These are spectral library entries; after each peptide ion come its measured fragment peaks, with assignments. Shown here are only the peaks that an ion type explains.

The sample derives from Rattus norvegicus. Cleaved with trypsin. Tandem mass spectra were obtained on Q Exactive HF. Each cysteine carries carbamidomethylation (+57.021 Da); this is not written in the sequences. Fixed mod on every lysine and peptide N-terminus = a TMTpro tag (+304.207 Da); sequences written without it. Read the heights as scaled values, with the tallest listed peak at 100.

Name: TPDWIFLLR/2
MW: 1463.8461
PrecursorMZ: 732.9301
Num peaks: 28
120.081 29 F immonium
158.092 8 y1-NH3
159.091 16 W immonium
175.119 64 y1
271.176 20 y2-NH3
288.203 9 y2
305.214 16 cleaved tag
374.244 6 int(IFL)
378.267 15 a1
384.260 7 y3-NH3
399.166 28 int(PDW)
401.287 8 y3
406.262 59 b1
447.239 7 int(WIF)
512.251 16 int(PDWI)
531.328 11 y4-NH3
548.355 13 y4
618.341 63 b3
659.318 17 int(PDWIF)
661.440 9 y5
772.402 6 int(PDWIFL)
776.426 10 a4
804.421 69 b4
847.518 100 y6
917.505 42 b5
1042.574 6 y8-NH3
1064.574 31 b6
1177.658 10 b7
Assignment confidence: high

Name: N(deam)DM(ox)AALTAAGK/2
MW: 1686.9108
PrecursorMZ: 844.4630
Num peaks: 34
305.214 17 cleaved tag
392.246 7 a1
420.241 57 b1
451.320 17 y1
507.273 15 a2
508.341 32 y2
535.268 23 b2
579.378 26 y3
650.416 30 y4
682.304 4 b3
689.343 8 b4-CH4SO
734.437 5 y5-NH3
751.463 36 y5
753.341 7 b4
760.380 15 b5-CH4SO
824.378 14 b5
864.547 18 y6
873.463 18 b6-CH4SO
935.584 13 y7
937.461 13 b6
974.512 12 b7-CH4SO
1006.622 12 y8
1038.511 8 b7
1045.549 18 b8-CH4SO
1089.659 13 y9-CH4SO
1091.539 4 b8-H2O
1109.548 10 b8
1116.586 15 b9-CH4SO
1153.658 5 y9
1173.608 5 b10-CH4SO
1180.584 7 b9
1204.686 30 y10-CH4SO
1268.683 11 y10
1687.919 100 prec
Assignment confidence: high